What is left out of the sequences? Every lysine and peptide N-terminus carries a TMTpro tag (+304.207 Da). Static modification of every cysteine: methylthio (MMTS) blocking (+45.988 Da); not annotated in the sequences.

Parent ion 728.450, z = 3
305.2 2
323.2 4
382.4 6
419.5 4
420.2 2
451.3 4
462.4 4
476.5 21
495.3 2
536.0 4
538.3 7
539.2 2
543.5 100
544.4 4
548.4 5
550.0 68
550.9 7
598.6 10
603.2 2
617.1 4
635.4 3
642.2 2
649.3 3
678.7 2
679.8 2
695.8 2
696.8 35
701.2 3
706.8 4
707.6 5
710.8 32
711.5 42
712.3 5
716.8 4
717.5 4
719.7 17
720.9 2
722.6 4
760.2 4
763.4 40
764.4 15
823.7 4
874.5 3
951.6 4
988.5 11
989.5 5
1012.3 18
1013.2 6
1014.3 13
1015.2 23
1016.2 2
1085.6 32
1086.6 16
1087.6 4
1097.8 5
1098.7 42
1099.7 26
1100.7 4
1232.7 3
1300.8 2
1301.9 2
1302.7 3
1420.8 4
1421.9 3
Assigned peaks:
y7++	543.5
b4++	550.0
b4	1098.7
y4	763.4
y7	1085.6
b7++	710.8
b4 iso1	1099.7
b3++	476.5
y7 iso1	1086.6
y4 iso1	764.4
y6	988.5
b5++	598.6
y2	538.3
y4++	382.4
y6 iso1	989.5
b7	1420.8
y1	451.3
b3	951.6
b9++	823.7
y5-NH3	874.5
y8	1232.7
b7 iso1	1421.9
y3-NH3	649.3
y2 iso1	539.2
Possible peptides:
  KTLFPPQPQSK (prob. 99%)
Elemental formula: C83[13C]21H170N18[15N]6O25; Share of listed intensity explained: 63%; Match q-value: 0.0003; Species: Homo sapiens; Precursor neutral mass: 2182.328 Da

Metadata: Sampled organism(s): Homo sapiens. Recorded for this sample: strain: neuroblastoma cell line expressing inducible ALK-BirA*; material: cells; extract: streptavidin pull-down of biotinylated proteins. The protease used was trypsin. Mass spectrometer: Orbitrap Fusion Lumos. Fragmentation method: CID. Fragment masses are of low resolution, good to about 0.5 m/z.